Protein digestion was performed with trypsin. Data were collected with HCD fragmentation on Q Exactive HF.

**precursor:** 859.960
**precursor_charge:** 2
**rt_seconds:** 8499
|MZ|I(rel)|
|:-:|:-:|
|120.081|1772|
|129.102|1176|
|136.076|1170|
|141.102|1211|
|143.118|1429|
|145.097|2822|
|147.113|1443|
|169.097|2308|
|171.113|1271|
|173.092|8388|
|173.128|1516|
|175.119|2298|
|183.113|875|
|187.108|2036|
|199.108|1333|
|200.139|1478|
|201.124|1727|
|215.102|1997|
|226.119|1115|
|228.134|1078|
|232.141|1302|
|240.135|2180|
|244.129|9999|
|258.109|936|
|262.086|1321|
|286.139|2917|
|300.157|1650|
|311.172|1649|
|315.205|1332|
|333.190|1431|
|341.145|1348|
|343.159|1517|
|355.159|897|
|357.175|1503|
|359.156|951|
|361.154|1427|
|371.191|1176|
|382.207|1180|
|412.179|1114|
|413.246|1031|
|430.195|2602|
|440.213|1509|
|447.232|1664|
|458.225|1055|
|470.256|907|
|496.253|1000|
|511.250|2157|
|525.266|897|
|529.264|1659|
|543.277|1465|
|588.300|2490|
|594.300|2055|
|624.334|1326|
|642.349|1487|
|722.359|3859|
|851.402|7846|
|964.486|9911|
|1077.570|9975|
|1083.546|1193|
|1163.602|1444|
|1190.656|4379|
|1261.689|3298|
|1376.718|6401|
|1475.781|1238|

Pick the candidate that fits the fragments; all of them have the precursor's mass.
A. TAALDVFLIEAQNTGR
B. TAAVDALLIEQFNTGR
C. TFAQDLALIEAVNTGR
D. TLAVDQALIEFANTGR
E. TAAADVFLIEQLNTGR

Answer B: TAAVDALLIEQFNTGR.

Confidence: near certain, 99%
Matched peaks: y1 +R at 175.119; y2 +G at 232.141; y3 +T at 333.190; y4 +N at 447.232; y5 +F at 594.300; y6 +Q at 722.359; y7 +E at 851.402; y8 +I at 964.486; y9 +L at 1077.570; y10 +L at 1190.656; y11 +A at 1261.689; y12 +D at 1376.718; y13 +V at 1475.781; b2 +TA at 173.092; b3 +A at 244.129; b5 +VD at 458.225; b6 +A at 529.264; b7 +L at 642.349; b3-H2O at 226.119; b5-H2O at 440.213; b6-H2O at 511.250; b7-H2O at 624.334; a2 at 145.097; int. AV-CO at 143.118; int. AV at 171.113; int. VD-CO at 187.108; int. VD at 215.102; int. EQ at 258.109; int. AVD at 286.139; int. DAL at 300.157; int. AAVD at 357.175; int. IEQ at 371.191; imm. F at 120.081